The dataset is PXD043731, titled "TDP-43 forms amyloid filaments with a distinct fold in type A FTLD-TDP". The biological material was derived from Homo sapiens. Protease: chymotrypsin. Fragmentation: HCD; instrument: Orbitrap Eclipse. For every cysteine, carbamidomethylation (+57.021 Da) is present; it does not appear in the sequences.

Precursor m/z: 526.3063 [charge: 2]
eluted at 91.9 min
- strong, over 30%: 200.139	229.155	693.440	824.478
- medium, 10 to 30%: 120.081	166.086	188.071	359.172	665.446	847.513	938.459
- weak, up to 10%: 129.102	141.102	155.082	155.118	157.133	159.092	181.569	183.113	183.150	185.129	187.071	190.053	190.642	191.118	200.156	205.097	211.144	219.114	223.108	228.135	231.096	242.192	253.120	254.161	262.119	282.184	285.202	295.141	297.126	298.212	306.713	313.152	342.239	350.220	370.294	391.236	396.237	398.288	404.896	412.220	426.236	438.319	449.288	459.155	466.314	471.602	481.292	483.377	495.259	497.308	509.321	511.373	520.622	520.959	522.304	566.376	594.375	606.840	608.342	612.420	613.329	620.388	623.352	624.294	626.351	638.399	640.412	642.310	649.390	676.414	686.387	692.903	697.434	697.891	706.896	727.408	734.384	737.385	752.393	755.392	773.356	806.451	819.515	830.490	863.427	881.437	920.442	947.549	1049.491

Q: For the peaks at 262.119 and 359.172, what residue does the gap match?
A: Gap 97.053: proline (P), residue mass 97.053.

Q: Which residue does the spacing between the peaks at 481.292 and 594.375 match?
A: The residue matching the gap of 113.083 is leucine or isoleucine (L/I), residue mass 113.084.

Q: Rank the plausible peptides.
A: NIPRLVPGW
Match probability: 0.99

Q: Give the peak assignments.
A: 155.082 [internal-PG], 159.092 [imm(W)], 183.150 [internal-IP-CO], 200.139 [a2], 205.097 [y1], 211.144 [internal-IP], 228.135 [b2], 254.161 [internal-PR], 262.119 [y2], 359.172 [y3], 466.314 [internal-PRLV], 481.292 [b4], 566.376 [a5], 594.375 [b5], 620.388 [internal-PRLVPG], 665.446 [a6], 676.414 [b6-NH3], 693.440 [b6], 824.478 [y7], 830.490 [b8-NH3], 847.513 [b8]

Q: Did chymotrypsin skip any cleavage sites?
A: Missed cleavage count: 1; located after L5.

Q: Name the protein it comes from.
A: Isocitrate dehydrogenase [NADP], mitochondrial (IDH2, P48735), residues 156 to 164.

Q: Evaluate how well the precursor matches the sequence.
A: Compared with the calculated m/z (526.3060), the error amounts to +0.6 ppm.

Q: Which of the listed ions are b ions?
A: b2, b4, b5, b6 and b8.